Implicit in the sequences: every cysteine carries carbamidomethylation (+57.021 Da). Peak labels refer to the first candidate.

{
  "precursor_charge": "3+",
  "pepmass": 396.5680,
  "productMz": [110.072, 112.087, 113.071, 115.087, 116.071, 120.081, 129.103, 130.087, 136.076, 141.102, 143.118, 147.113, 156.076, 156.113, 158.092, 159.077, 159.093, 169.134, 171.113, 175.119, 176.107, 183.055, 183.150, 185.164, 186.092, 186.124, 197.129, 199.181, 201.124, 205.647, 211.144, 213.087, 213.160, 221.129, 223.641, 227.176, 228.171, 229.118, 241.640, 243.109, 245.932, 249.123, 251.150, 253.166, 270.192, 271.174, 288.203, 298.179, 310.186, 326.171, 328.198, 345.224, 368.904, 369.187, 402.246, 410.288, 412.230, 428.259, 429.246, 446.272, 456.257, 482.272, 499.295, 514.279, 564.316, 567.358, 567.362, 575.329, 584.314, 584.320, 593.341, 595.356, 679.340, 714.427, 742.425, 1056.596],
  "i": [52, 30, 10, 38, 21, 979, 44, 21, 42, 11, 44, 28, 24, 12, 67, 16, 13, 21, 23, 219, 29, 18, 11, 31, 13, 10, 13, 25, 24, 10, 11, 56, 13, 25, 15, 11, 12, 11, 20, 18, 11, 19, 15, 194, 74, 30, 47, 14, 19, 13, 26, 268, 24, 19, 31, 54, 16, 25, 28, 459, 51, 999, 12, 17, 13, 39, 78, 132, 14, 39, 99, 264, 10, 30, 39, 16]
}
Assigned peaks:
175.119  y1 +R
288.203  y2 +L
345.224  y3 +G
446.272  y4 +T
223.641  y4 2+
593.341  y5 +F
270.192  b2 +LR
482.272  b4 +PD
241.640  b4 2+
595.356  b5 +I
298.179  b5 2+
742.425  b6 +F
158.092  y1-NH3
271.174  y2-NH3
328.198  y3-NH3
428.259  y4-H2O
429.246  y4-NH3
575.329  y5-H2O
1056.596  y9-H2O
253.166  b2-NH3
567.362  a5
714.427  a6
143.118  int(GL-CO)
159.077  int(TG)
171.113  int(GL)
201.124  int(DI-CO)
213.087  int(PD)
221.129  int(FT-CO)
229.118  int(DI)
249.123  int(FT)
326.171  int(PDI)
369.187  int(RPD)
112.087  immonium R-NH3
120.081  immonium F
Best candidate: LRPDIFTGLR
How sure: high, 99%
Modifications: none
Chemical formula: C54H90N16O14
Intensity explained: 83%
Cleavages seen: 7 of 9
Measured neutral mass: 1186.682 Da
Order not shown by the fragments: L1-R2, P3-D4

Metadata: Species listed for the study: Spodoptera frugiperda and Trichoplusia ni. Recorded for this sample: strain: Sf21; material: cells; extract: tryptic peptides, high pH reversed-phase prefractionated; method: MaxQuant Andromeda peak list, HCD FTMS. Protease used: trypsin. These are deconvoluted peaks, so an ion of higher charge, the precursor included, can appear at its 1+ m/z.